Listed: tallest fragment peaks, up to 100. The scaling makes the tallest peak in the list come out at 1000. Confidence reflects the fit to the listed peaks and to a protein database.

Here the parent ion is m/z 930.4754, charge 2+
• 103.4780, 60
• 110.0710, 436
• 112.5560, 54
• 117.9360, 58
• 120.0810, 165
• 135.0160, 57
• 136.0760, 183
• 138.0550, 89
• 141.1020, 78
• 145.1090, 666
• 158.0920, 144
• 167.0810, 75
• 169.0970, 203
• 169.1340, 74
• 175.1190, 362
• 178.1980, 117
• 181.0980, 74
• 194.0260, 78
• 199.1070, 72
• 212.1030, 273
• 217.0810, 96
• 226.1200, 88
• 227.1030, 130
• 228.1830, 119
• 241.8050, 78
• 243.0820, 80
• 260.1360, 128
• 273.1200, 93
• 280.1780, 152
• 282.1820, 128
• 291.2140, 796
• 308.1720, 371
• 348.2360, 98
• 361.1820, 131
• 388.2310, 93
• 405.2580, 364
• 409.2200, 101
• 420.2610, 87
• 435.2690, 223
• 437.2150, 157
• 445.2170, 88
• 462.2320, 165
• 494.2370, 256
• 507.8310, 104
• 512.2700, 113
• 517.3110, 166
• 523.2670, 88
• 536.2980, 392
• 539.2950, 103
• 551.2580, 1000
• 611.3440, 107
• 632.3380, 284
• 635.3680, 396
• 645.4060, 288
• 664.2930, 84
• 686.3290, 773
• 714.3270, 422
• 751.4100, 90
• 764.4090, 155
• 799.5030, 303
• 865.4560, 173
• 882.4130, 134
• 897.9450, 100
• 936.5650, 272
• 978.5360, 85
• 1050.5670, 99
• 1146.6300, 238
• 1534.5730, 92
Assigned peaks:
291.21 → y1+ +K(itraq4)
405.26 → y2+ +N
536.30 → y3+ +M
635.37 → y4+ +V
764.41 → y5+ +E
865.46 → y6+ +T
978.54 → y7+ +L
1146.63 → y9+ +PA
308.17 → b1+ +(itraq4)-Y
437.22 → b2+ +E
494.24 → b3+ +G
551.26 → b4+ +G
714.33 → b5+ +Y
882.41 → b7+ +PA
388.23 → y2-NH3+
280.18 → a1+
409.22 → a2+
523.27 → a4+
686.33 → a5+
141.10 → int PA-CO
169.10 → int PA
282.18 → int PAL
512.27 → int PALTE
611.34 → int PALTEV
136.08 → immonium Y
145.11 → cleaved tag
Sequence: (itraq4)-YEGGYPALTEVMNK(itraq4)
Conf.: high
Modifications: an iTRAQ 4-plex tag on the N-terminus and an iTRAQ 4-plex tag on K14; Chemical formula: C78[13C]6H130N18[15N]2O25S; Theoretical neutral mass: 1858.9379 Da; Backbone bonds with an ion: 12 of 13; Protein: Protein NipSnap homolog 2 (Nipsnap2, O55126); Species: Mus musculus; Precursor neutral mass: 1858.936 Da

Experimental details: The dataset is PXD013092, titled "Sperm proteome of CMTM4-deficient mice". Sample species: Mus musculus. Sample conditions: material: sperm; itraq mix: Cmtm4 knockout and wild type. Enzyme: trypsin. The peptides were measured on Q Exactive.